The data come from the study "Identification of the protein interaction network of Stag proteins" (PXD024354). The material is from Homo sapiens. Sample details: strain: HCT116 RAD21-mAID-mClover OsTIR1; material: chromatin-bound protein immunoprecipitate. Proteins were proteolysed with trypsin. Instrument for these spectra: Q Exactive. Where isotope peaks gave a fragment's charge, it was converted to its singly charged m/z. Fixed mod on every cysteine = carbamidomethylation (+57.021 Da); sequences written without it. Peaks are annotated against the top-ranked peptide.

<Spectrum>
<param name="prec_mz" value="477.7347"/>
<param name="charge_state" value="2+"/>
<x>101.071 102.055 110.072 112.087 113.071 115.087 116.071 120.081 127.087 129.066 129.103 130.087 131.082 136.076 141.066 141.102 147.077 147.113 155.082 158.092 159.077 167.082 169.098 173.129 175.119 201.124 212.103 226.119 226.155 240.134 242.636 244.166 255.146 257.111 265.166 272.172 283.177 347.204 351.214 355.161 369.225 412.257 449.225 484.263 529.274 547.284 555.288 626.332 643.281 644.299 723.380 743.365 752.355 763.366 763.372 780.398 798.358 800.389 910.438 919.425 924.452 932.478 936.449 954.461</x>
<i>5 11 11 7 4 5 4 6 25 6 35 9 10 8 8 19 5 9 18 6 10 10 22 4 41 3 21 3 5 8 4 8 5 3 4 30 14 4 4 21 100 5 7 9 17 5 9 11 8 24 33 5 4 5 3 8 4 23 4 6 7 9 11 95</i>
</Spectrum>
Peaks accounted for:
- 101.071: imm. Q
- 102.055: imm. E
- 112.087: imm. R-NH3
- 127.087: a_2
- 155.082: b_2
- 158.092: y_1-NH3
- 175.119: y_1
- 212.103: b_3
- 255.146: y_2-NH3
- 272.172: y_2
- 355.161: int QEP
- 449.225: y_8++
- 529.274: y_4
- 644.299: y_5
- 743.365: y_6
- 800.389: y_7
- 954.461: precursor
Possible sequences:
- GPGVDQEPR	high
Modifications: none
Bond coverage: 7 of 8
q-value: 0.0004
Observed mass: 953.455 Da
Stretches of unproven order: Q6-E7